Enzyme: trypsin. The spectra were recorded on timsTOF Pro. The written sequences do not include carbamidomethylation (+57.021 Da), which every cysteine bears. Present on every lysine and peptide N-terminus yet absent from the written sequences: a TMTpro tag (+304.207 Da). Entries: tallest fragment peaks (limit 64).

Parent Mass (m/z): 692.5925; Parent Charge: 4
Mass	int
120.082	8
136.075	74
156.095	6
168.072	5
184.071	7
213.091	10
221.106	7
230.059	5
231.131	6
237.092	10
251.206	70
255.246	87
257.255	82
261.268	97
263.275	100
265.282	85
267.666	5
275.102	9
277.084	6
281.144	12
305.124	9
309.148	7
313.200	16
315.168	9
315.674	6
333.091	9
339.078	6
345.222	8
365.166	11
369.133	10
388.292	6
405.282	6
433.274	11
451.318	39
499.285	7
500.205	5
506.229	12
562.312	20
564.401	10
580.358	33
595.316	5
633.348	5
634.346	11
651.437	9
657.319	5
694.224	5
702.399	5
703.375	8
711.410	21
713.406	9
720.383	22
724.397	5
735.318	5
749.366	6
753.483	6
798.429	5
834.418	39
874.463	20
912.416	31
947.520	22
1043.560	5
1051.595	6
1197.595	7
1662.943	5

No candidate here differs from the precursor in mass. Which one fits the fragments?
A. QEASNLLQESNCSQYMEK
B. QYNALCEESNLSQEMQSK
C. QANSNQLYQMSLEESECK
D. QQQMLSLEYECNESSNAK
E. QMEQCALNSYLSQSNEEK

QEASNLLQESNCSQYMEK, choice A. Matched fragment ions of the b and y series: 10 for A, 2 for B, 2 for C, 2 for D and 3 for E.

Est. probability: 99%
Marked peaks: immonium Y (136.08) | a1+ (405.28) | b1+ (433.27) | y1+ (451.32) | b2+ (562.31) | y2+ (580.36) | b3+ (633.35) | y3+ (711.41) | b4+ (720.38) | b5+ (834.42) | y4+ (874.46) | b6+ (947.52) | b7-NH3+ (1043.56)